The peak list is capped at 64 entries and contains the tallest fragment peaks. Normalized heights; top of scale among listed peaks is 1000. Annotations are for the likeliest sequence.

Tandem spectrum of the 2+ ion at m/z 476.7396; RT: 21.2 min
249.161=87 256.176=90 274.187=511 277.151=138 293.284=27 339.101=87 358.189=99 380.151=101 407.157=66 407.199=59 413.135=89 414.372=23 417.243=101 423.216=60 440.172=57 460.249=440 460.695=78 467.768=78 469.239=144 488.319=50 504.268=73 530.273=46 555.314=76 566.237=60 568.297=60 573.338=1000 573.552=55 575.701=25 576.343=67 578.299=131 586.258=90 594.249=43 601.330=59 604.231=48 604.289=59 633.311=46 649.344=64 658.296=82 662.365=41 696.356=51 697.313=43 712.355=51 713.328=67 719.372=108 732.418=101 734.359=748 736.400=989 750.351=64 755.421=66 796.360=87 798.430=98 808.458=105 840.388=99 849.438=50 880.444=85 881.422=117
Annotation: [(274.19, "y2"), (460.25, "y4"), (573.34, "y5"), (736.40, "y6"), (380.15, "b3"), (256.18, "y2-H2O"), (719.37, "y6-NH3")]
Top candidate: SEYLADVR (confidence 0.95)
Mods: none
Precursor mass error: -1.6 ppm
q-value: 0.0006
Organism: Brucella abortus
Observed mass: 951.465 Da
Order taken from the database: S1-E2, A5-D6, V7-R8
Probable second peptide in the scan: AFTEDELK, 2+, precursor 476.74. Ions: y4 504.27, y5 633.31, y6 734.36, y7 881.42

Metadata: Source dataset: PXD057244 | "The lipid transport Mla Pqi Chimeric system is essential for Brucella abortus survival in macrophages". Organism of origin: Brucella abortus. The enzyme used for digestion was trypsin. Spectra from timsTOF Pro.